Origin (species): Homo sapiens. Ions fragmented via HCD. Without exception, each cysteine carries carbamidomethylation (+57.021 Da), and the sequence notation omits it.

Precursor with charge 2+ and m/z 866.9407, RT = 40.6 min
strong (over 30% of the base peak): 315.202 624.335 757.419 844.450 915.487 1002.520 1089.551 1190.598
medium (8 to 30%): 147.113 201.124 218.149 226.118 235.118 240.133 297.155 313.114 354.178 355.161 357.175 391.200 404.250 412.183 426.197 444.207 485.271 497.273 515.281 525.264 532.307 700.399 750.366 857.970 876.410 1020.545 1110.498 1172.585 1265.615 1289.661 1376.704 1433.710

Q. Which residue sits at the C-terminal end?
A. Residue: lysine (K).

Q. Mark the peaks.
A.
y1: 147.113
y2-NH3: 201.124
y2: 218.149
internal GPA: 226.118
internal PAQ: 297.155
internal GPAQ: 354.178
b4: 357.175
y4: 404.250
b5-H2O: 426.197
b5: 444.207
y5-NH3: 515.281
b6-H2O: 525.264
y5: 532.307
y7: 700.399
y8: 757.419
y9: 844.450
y10: 915.487
y11: 1002.520
y12: 1089.551
y13-H2O: 1172.585
y13: 1190.598
y14: 1289.661
y15: 1376.704
y16: 1433.710

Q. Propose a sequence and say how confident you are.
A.
1) ADIGSVTSSASGPAQSVAK (confident, 99%)

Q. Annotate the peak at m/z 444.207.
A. mz=444.207; ion=b5; description=the first 5 residues (ADIGS), charge 1+

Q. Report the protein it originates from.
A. RRP12-like protein (RRP12, Q5JTH9), residues 452 to 470.